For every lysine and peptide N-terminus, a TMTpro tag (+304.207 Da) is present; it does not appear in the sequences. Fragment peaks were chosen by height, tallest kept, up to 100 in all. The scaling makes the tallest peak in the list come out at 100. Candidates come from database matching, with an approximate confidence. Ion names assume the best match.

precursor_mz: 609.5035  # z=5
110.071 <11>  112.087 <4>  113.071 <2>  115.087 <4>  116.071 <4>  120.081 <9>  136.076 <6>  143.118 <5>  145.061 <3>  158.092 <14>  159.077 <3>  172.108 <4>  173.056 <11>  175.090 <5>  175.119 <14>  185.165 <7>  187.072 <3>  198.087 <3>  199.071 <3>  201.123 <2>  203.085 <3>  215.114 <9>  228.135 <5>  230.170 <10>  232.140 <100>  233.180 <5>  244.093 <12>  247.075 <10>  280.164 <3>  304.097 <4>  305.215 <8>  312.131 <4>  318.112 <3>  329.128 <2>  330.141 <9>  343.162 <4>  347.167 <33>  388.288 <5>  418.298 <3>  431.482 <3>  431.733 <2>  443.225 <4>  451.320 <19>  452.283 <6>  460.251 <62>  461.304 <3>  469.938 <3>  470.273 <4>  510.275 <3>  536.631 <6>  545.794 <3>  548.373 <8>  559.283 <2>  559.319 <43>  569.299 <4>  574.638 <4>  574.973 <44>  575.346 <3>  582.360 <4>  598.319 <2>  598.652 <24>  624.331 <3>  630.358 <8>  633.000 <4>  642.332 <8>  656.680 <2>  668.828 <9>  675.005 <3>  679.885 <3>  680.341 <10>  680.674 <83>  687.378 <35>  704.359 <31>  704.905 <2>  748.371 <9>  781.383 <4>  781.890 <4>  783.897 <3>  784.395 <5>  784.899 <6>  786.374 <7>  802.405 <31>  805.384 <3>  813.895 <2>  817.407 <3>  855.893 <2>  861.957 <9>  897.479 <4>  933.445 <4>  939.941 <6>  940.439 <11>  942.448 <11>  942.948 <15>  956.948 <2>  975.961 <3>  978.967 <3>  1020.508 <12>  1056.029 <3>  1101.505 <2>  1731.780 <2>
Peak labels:
110.071  H immonium
112.087  R-NH3 immonium
120.081  F immonium
145.061  int(DG-CO)
158.092  y1-NH3
159.077  int(DA-CO)
173.056  int(DG)
175.090  int(AM-CO)
175.119  y1
187.072  int(DA)
203.085  int(AM)
215.114  y2-NH3
228.135  int(GAV)
232.140  y2
244.093  int(DGA)
247.075  int(MD)
280.164  y5 2+
304.097  int(MDG)
305.215  tag ion
318.112  int(DAM)
330.141  y3-NH3
343.162  int(DGAV)
347.167  y3
443.225  y4-NH3
452.283  b1
460.251  y4
469.938  b6 3+
470.273  b6 3+ iso1
536.631  b8 3+
559.319  y5
574.973  b9 3+
598.652  b10 3+
630.358  y6
642.332  b11 3+
680.674  b12 3+
687.378  y7
784.395  y8-H2O
786.374  b15 3+
802.405  y8
805.384  b16 3+
861.957  b9 2+
897.479  b10 2+
933.445  y9
1020.508  b12 2+
1056.029  b13 2+
1101.505  y11-H2O
Proposed sequence: FHDKRDAEDAMDAMDGAVLDGR [near certain]
Modifications: only the fixed ones
Chemical formula: C115[13C]14H205N33[15N]4O43S2
Calculated mass: 3042.4784 Da
Precursor error: +0.9 ppm
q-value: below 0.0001
Protein: Serine/arginine-rich splicing factor 2 (SRSF2, Q01130)
Position in protein: 62-83
Neutral mass: 3042.481 Da

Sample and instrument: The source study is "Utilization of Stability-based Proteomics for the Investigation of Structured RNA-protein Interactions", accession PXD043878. The sample was sourced from Homo sapiens. The sample: strain: LNCaP; material: nuclear lysate. Protease used: trypsin. The measurements used Orbitrap Exploris 480 as the mass spectrometer and HCD for fragmentation.